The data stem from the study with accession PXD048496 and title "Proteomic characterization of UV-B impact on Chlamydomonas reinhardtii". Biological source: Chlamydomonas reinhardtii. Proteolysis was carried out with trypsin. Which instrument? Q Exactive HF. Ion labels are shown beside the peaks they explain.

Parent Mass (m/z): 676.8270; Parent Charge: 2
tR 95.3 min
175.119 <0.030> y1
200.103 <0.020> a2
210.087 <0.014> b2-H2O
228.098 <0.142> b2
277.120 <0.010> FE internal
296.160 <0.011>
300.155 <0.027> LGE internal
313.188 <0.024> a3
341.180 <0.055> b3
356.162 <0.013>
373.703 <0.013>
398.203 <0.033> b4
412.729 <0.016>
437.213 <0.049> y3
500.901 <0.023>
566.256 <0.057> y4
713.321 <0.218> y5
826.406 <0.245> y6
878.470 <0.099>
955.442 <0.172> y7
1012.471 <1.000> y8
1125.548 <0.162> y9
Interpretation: [Formyl]-AQLGEIFEFDR
Certainty: highly likely, 85%
Alternative assignments: anything else - less likely, 15%
Mods: formylation on the N-terminus | Intensity explained: 93% | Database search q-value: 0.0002